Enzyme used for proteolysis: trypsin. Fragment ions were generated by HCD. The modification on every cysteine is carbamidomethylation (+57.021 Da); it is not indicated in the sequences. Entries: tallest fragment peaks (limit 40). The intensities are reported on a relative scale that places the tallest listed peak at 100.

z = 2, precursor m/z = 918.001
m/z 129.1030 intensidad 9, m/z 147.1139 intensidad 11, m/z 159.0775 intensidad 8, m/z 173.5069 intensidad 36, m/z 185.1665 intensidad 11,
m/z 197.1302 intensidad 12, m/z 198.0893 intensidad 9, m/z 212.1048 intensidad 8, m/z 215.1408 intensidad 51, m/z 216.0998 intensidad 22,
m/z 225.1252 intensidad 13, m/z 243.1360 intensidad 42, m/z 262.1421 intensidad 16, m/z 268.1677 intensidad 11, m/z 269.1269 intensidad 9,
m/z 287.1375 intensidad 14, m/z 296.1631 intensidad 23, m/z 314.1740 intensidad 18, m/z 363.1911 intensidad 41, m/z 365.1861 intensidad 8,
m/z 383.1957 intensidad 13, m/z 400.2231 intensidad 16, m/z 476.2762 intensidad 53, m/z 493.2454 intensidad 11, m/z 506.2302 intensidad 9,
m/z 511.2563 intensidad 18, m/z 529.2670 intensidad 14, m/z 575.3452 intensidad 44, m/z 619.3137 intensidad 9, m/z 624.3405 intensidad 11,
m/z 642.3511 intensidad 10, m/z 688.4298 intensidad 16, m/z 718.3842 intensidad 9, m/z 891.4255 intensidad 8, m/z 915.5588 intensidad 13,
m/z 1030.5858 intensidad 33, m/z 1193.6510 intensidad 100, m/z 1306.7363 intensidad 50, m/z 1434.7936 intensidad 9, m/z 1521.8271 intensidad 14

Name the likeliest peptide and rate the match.
ELASQIYDNLIVLTDK - 99%

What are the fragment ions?
1193.65,y10
476.28,y4
215.14,a2
1306.74,y11
575.35,y5
243.14,b2
363.19,y3
1030.59,y9
296.16,b3-H2O
216.10,internal SQ
314.17,b3
511.26,b5-H2O
688.43,y6
262.14,y2
400.22,internal LASQ
1521.83,y13
529.27,b5
287.14,internal ASQ
225.13,b2-H2O
383.20,b4-H2O
915.56,y8
624.34,b6-H2O
147.11,y1
642.35,b6
506.23,internal IYDN
129.10,y1-H2O
198.09,internal SQ-H2O
1434.79,y12
269.13,internal ASQ-H2O
159.08,internal AS

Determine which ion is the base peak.
Assignment for m/z 1193.6510: y10, i.e. the last 10 residues (YDNLIVLTDK), charge 1+.